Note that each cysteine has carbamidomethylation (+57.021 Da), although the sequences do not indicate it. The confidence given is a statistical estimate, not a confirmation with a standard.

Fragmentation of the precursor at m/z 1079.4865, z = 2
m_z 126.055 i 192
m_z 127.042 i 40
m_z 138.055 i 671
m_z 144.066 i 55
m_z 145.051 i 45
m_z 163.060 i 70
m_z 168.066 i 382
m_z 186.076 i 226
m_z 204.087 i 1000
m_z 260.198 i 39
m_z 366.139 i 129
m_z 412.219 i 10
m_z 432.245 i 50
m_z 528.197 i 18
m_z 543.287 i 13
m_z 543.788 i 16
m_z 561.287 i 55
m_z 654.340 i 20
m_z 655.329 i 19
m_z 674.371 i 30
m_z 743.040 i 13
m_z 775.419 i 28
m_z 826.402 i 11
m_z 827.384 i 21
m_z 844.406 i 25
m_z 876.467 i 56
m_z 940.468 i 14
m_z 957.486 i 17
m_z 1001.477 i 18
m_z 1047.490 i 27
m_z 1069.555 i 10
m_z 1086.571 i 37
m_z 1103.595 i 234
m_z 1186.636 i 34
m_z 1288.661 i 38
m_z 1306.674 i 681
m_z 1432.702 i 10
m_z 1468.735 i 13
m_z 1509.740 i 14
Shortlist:
1. LN[+1054.3700]TTLEGDLK: 90%
Theoretical neutral mass: 2156.9570 Da
Precursor error: +0.6 ppm
Explained intensity: 87%
Bond coverage: 7 of 9
Observed mass: 2156.958 Da
Order not fixed by the main ion series: L1-N2, G7-D8
Peak annotations: 138.055: HexNAc fragment oxonium; 144.066: HexNAc fragment oxonium; 168.066: HexNAc-2H2O oxonium; 186.076: HexNAc-H2O oxonium; 204.087: HexNAc oxonium; 260.198: y2; 366.139: HexHexNAc oxonium; 412.219: b4-H2O; 432.245: y4; 528.197: Hex2HexNAc oxonium; 561.287: y5; 654.340: b6-H2O; 655.329: b6-NH3; 674.371: y6; 775.419: y7; 827.384: b8-NH3; 844.406: b8; 876.467: y8; 940.468: b9-NH3; 957.486: b9; 1103.595: Y0; 1306.674: Y1; 1509.740: Y2

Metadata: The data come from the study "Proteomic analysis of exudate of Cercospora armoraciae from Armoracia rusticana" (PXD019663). Organism: Cercospora armoraciae. This study characterises the proteins in droplet exudate produced by the horseradish leaf spot pathogen Cercospora armoraciae grown on potato dextrose agar, to explore the exudate's possible role in virulence. A single pooled exudate sample was analysed by shotgun proteomics, with no comparison groups. Sample conditions: material: hyphal exudate droplets; medium: potato dextrose agar; time: 20 days growth. Proteolysis: trypsin. Source instrument: Orbitrap Fusion Lumos.